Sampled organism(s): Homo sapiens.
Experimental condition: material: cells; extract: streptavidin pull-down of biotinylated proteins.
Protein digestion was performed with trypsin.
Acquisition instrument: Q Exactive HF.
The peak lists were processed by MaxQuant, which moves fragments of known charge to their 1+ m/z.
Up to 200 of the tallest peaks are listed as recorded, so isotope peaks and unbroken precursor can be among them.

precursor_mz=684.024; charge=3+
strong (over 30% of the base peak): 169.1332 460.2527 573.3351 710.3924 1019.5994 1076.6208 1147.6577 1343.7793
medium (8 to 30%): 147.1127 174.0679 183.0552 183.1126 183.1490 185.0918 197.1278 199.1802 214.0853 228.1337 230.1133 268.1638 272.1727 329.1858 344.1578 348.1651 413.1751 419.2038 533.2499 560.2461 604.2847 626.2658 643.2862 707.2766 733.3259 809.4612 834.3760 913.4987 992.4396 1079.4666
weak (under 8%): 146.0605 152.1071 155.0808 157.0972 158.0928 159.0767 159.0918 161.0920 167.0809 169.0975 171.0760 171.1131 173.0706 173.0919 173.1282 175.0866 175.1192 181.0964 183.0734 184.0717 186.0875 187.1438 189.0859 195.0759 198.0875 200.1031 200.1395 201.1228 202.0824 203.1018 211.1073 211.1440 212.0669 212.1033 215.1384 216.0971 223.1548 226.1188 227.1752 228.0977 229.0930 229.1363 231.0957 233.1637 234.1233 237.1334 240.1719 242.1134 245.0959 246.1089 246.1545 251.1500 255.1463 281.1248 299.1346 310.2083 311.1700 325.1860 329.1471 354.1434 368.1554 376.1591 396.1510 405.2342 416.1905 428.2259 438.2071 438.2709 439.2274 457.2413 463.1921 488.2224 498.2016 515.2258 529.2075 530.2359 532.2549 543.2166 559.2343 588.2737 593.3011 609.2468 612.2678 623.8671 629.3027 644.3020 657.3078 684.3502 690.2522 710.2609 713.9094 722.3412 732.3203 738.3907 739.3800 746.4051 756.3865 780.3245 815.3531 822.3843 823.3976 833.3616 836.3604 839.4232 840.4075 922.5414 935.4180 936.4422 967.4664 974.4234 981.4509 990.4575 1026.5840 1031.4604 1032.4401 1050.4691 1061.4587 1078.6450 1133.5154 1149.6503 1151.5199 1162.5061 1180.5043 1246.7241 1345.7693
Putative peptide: PSNNFM(ox)PVAGPLVHLSTPR
Posterior probability: 99%
Lower-ranked matches: -
Explained intensity: 59% | Cleavages seen: 17 of 18 | From protein: Methylcrotonoyl-CoA carboxylase subunit alpha, mitochondrial (MCCC1, Q96RQ3) | Protein positions: 391-409 | Order not shown by the fragments: P1-S2
Peaks accounted for:
710.3924 y6
1147.6577 y11
1343.7793 y13
1076.6208 y10
1019.5994 y9
169.1332 PV-CO internal
573.3351 y5
460.2527 y4
228.1337 VAG internal
809.4612 y7
707.2766 b6
413.1751 b4
197.1278 PV internal
560.2461 b5
185.0918 b2
643.2862 b6-CH4SO
272.1727 y2
268.1638 PVA internal
183.1126 LS-H2O internal
183.1490 PL-CO internal
255.1463 y2-NH3
396.1510 b4-NH3
690.2522 b6-NH3
175.1192 y1
157.0972 a2
251.1500 HL internal
281.1248 b3-H2O
299.1346 b3
376.1591 NNF internal
532.2549 a5
405.2342 y7++
211.1440 PL internal
439.2274 HLST internal
161.0920 ST-CO internal
171.0760 ST-H2O internal
623.8671 y12++
922.5414 y8
325.1860 PVAG internal
229.0930 NN internal
543.2166 b5-NH3
167.0809 b2-H2O
245.0959 M(ox)P internal
155.0808 GP internal
1031.4604 b10
226.1188 AGP internal
189.0859 ST internal
237.1334 VH internal
967.4664 b10-CH4SO
1246.7241 y12
171.1131 VA internal
223.1548 HL-CO internal
173.1282 LS-CO internal
839.4232 b16++
158.0928 y1-NH3
184.0717 SN-H2O internal
463.1921 SNNF internal
202.0824 SN internal
201.1228 LS internal
229.1363 VAG internal 13C